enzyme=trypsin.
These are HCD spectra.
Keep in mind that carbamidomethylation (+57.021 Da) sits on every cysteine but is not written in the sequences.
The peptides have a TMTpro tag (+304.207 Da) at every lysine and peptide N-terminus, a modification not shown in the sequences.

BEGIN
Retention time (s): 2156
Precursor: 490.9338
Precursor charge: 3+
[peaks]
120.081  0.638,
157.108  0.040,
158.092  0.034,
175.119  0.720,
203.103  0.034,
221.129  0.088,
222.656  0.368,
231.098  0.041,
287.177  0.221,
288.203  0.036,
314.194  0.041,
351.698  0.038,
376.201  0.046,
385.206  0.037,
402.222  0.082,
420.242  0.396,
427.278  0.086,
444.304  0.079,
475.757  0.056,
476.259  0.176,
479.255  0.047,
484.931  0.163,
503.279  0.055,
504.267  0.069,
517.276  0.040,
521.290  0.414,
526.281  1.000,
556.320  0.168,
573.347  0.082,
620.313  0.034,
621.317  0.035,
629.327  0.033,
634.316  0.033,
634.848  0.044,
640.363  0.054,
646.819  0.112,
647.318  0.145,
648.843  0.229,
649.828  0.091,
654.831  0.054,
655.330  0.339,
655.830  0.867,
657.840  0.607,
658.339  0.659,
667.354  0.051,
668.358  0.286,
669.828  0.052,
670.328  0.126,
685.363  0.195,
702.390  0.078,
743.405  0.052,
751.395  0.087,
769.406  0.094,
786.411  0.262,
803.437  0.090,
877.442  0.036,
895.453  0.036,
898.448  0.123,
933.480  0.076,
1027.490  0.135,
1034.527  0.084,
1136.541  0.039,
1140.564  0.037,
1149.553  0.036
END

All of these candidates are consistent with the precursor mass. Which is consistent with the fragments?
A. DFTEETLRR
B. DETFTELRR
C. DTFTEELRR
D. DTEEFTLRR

Candidate C: DTFTEELRR. The number of matched b and y ions is 11 for A, 11 for B, 18 for C and 10 for D.

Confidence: 0.99
Ion assignments: 526.281 y(8)^2, 175.119 y(1), 120.081 Imm-F, 521.290 b(2), 420.242 b(1), 222.656 y(3)^2, 668.358 b(3), 786.411 y(6)-NH3, 648.843 b(8)^2, 287.177 y(4)^2, 685.363 y(5)-NH3, 556.320 y(4)-NH3, 484.931 precursor-H2O^3, 1027.490 b(6), 898.448 b(5), 769.406 b(4), 803.437 y(6), 751.395 b(4)-H2O, 427.278 y(3)-NH3, 1034.527 y(8)-NH3, 402.222 y(6)^2, 573.347 y(4), 444.304 y(3), 702.390 y(5), 933.480 y(7)-NH3, 475.757 y(7)^2, 503.279 b(2)-H2O, 640.363 a(3), 314.194 y(2)-NH3, 231.098 int. TE, 157.108 y(1)-H2O, 517.276 y(8)-H2O^2, 351.698 y(5)^2, 158.092 y(1)-NH3, 203.103 int. TE-CO